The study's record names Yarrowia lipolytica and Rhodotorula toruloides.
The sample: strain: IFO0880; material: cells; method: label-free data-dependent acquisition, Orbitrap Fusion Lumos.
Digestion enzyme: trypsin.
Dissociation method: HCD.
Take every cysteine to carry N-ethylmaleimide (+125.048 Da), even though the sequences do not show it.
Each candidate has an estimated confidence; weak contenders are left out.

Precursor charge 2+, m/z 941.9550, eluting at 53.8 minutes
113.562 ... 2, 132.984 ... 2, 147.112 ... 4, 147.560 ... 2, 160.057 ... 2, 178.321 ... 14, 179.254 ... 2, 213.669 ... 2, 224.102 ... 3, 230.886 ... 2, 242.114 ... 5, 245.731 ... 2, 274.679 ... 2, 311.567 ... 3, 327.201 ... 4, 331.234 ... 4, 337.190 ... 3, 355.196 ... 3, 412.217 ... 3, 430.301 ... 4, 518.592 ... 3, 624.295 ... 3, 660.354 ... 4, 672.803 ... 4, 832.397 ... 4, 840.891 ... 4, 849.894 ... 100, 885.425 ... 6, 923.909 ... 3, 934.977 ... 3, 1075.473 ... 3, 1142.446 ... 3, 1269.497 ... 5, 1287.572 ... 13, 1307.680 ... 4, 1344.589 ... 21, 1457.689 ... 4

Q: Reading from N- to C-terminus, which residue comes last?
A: Lysine, K.

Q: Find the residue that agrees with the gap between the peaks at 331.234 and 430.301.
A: The observed gap, 99.067, agrees with the residue mass of valine (V), 99.068.

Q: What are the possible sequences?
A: LAPGSLGPDNEGDDDVAIK 0.99

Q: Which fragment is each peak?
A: y1 at 147.112, y3 at 331.234, y4 at 430.301, y6 at 660.354, y8 at 832.397, y10 at 1075.473, y12 at 1287.572, y13 at 1344.589, y13 2+ at 672.803, y14 at 1457.689, y17 2+ at 849.894, y18 2+ at 885.425, y17-H2O 2+ at 840.891, internal PGS-H2O at 224.102, internal PGS at 242.114, internal PGSL at 355.196, internal PGSLG at 412.217